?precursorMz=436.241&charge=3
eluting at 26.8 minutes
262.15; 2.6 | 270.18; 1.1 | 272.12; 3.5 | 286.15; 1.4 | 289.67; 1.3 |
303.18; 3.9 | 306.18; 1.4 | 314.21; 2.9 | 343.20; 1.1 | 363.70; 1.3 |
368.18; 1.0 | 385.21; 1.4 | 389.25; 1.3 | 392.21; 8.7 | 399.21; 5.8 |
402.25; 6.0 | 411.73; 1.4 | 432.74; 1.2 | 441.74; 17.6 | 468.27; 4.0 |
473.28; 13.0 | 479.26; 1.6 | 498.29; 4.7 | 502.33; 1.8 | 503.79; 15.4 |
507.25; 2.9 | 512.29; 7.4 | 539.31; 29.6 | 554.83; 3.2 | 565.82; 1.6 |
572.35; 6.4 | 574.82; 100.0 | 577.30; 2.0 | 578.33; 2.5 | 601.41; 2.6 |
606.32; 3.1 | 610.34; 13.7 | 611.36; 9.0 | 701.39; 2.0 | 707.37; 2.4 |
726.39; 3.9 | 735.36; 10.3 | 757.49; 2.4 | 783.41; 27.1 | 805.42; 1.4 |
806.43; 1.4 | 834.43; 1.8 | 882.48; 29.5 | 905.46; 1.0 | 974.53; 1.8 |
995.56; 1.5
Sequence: unassigned
Observed mass: 1305.701 Da

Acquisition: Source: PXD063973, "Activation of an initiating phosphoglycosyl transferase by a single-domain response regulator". Sample organism: Myxococcus xanthus DK 1622. Cells grown exponentially in 1% CTT broth; whole-cell SLS lysis, trypsin digest and DIA, or biotin labelling, streptavidin pull-down and on-bead digest with DDA; nanoLC C18, Orbitrap Exploris 480, HCD. Sample conditions: strain: DK1622 background; material: cells. Protein digestion was performed with trypsin. Tandem mass spectra were obtained on Orbitrap Exploris 480 by means of HCD fragmentation.